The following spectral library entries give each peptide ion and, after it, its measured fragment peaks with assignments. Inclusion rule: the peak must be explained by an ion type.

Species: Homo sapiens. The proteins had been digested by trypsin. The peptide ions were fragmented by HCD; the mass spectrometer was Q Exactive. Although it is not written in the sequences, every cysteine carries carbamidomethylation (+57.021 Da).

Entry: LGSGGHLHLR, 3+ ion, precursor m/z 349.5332
110.072:73 "imm. H"
117.066:11 "GS-CO internal"
143.118:72 "a2+"
145.060:10 "GS internal"
167.093:18 "GH-CO internal"
171.112:21 "b2+"
175.119:91 "y1+"
195.088:47 "GH internal"
223.155:10 "HL-CO internal"
240.134:15 "b3-H2O+"
251.149:22 "HL internal"
252.108:15 "GGH internal"
288.203:44 "y2+"
338.206:45 "y5++"
339.142:15 "SGGH internal"
366.716:18 "y6++"
395.226:46 "y7++"
408.235:6 "y3-NH3+"
425.262:100 "y3+"
429.734:7 "y8-H2O++"
438.742:56 "y8++"
458.248:49 "y9-H2O++"
467.253:93 "y9++"
481.253:11 "a6+"
509.247:10 "b6+"
538.346:93 "y4+"
732.425:12 "y6+"
789.440:18 "y7+"
Assignment confidence: 99%

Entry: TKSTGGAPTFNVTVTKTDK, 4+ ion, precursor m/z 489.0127
120.081:31 "imm. F"
129.102:100 "y1-H2O+"
130.086:32 "y1-NH3+"
147.113:47 "y1+"
212.139:7 "b2-H2O+"
230.149:21 "b2+"
363.191:13 "y3+"
450.913:28 "y12+++"
460.219:17 "PTFN internal"
491.283:10 "y4+"
503.281:11 "y9++"
532.269:22 "b6+"
574.318:7 "y5-H2O+"
576.816:12 "y10++"
585.300:11 "b7-H2O+"
592.328:30 "y5+"
603.309:30 "b7+"
627.340:14 "y11++"
675.865:12 "y12++"
676.369:16 "y12++ iso1"
691.400:28 "y6+"
792.444:43 "y7+"
891.513:9 "y8+"
1005.562:14 "y9+"
1152.615:4 "y10+"
Assignment confidence: 99%